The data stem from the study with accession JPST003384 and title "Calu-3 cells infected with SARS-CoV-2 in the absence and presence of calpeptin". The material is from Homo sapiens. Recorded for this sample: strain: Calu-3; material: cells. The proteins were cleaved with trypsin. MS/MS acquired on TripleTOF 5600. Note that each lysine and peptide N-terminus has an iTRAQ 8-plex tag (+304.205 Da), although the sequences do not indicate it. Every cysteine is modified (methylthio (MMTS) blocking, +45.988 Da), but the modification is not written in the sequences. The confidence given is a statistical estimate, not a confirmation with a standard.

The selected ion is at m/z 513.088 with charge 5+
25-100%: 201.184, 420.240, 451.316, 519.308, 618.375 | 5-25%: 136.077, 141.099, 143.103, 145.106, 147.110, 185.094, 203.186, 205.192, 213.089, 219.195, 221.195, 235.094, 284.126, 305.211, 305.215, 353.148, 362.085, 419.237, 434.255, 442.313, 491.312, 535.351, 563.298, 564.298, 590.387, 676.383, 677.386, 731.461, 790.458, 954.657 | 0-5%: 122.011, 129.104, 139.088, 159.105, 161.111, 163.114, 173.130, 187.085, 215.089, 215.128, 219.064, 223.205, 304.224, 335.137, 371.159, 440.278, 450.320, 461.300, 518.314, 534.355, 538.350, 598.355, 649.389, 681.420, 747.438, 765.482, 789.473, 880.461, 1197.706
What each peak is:
451.316 y1 +K
442.313 y2(2+) +K
954.657 y3 +A
535.351 y4(2+) +D
420.240 b1 +D
519.308 b2 +V
618.375 b3 +V
731.461 b4 +I
880.461 b5 +C
491.312 a2
590.387 a3
185.094 internal PD-CO
213.089 internal PD
284.126 internal PDA
362.085 internal CPD
371.159 internal PDAS
305.211 intact tag
Putative IDs:
1. DVVICPDASLEDAKK (prob. 0.99)
Matched intensity: 50%
Protein: Parkinson disease protein 7 (PARK7, Q99497)
Measured neutral mass: 2560.404 Da